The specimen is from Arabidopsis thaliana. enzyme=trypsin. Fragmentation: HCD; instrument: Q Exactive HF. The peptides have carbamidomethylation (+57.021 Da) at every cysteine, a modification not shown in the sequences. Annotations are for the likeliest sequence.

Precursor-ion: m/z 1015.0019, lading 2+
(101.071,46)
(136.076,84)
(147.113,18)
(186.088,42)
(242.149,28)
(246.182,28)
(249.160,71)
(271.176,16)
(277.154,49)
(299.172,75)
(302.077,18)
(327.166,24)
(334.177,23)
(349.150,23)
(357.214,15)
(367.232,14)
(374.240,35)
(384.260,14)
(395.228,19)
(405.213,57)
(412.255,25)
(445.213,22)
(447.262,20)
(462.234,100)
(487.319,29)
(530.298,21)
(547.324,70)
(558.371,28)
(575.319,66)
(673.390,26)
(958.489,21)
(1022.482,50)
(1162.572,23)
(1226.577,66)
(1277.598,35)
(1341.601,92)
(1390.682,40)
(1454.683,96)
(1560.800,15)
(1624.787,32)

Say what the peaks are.
  147.113 y1 +K
  246.182 y2 +V
  374.240 y3 +Q
  487.319 y4 +L
  673.390 y6 +DA
  1022.482 y9 +SM[Oxidation]D
  1226.577 y11 +GF
  1341.601 y12 +D
  1454.683 y13 +I
  1624.787 y15 +GI
  277.154 b2 +YL
  405.213 b3 +Q
  462.234 b4 +G
  575.319 b5 +I
  357.214 y3-17
  958.489 y9-64
  1162.572 y11-64
  1277.598 y12-64
  1390.682 y13-64
  1560.800 y15-64
  445.213 b4-17
  249.160 a2
  547.324 a5
  186.088 QG internal
  242.149 LQ internal
  299.172 LQG internal
  412.255 LQGI internal
  101.071 Q immonium
  136.076 Y immonium

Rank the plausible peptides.
YLQGIIDGFSM[Oxidation]DDALQVK
Match confidence: 99%

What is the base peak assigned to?
Peak m/z 462.234 -> b4: the first 4 residues (YLQG), charge 1+.

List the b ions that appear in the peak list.
b2, b3, b4 and b5.

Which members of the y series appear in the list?
y1, y2, y3, y4, y6, y9, y11, y12, y13 and y15.